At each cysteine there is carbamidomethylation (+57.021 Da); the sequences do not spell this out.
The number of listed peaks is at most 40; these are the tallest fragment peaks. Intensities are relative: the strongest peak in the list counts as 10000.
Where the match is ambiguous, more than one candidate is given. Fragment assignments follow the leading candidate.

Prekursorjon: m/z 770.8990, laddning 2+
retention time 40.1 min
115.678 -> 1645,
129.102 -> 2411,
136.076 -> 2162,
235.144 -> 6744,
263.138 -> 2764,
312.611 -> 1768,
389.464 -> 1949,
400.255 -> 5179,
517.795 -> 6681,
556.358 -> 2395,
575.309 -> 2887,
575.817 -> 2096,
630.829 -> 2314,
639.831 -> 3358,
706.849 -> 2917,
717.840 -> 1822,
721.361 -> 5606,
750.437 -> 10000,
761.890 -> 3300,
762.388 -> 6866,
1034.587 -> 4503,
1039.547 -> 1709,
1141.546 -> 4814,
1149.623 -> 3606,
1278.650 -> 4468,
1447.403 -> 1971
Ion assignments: {"y1-H2O": 129.102, "immonium Y": 136.076, "a2": 235.144, "b2": 263.138, "y4": 400.255, "y10++": 517.795, "y5": 556.358, "y11++": 575.309, "y12-H2O++": 630.829, "y12++": 639.831, "y13++": 721.361, "y7": 750.437, "p-H2O++": 761.890, "p-NH3++": 762.388, "y10": 1034.587, "b10": 1141.546, "y11": 1149.623, "y12": 1278.650}
Peptide: VYEDGNIGHRPGVK (confidence 99%)
Mods: none; Formula: C67H105N21O21; Bonds covered: 7 of 13; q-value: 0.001; Protein: Glutamine synthetase (glnA, A0A944QV44)

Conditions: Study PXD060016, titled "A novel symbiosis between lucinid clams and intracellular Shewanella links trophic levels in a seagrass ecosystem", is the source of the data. Metaproteomic study of gill tissue from the lucinid clam Loripes orbiculatus collected in intertidal seagrass meadows at two sites, characterising the sulfur-oxidizing symbiont and a novel intracellular Shewanella symbiont. Twenty specimens (10 per site) were analysed. Sample conditions: organism: Loripes orbiculatus with symbionts (Candidatus Thiodiazotropha taylori, Shewanella sp.); material: gill tissue; setting: intertidal seagrass sediment. Digestion was done with trypsin. Instrument and fragmentation method: Q Exactive HF, HCD.